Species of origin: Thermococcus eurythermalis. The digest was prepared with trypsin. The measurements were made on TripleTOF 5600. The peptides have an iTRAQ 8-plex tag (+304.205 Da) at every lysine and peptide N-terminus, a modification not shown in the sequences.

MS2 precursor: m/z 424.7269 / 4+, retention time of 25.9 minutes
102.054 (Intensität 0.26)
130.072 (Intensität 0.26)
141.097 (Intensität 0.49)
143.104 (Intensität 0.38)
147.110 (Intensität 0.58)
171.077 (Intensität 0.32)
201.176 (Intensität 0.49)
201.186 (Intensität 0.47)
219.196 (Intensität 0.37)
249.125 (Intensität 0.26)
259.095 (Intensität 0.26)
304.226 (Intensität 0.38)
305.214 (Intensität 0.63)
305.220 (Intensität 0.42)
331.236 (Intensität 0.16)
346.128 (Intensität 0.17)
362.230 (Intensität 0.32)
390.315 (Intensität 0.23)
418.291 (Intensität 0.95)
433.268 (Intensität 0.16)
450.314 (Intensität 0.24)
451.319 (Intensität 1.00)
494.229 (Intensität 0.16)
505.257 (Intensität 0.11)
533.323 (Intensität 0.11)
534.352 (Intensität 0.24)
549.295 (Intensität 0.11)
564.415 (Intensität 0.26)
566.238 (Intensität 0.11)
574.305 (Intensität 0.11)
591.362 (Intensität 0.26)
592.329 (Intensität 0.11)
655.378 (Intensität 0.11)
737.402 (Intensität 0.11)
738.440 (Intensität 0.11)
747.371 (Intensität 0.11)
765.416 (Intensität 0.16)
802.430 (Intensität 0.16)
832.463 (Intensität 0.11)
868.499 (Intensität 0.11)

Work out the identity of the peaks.
451.32 is y1 +K, 655.38 is y3 +GM(+15.99), 802.43 is y4 +F, 574.31 is y7^2 +SEE, 418.29 is b1 +I, 765.42 is b4 +MSE, 534.35 is y2-CH4SO, 738.44 is y4-CH4SO, 390.32 is a1, 346.13 is int. SEE, 102.05 is immonium E, 305.21 is cleaved tag

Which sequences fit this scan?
{"IMSEEFGM(+15.99)K": "98%"}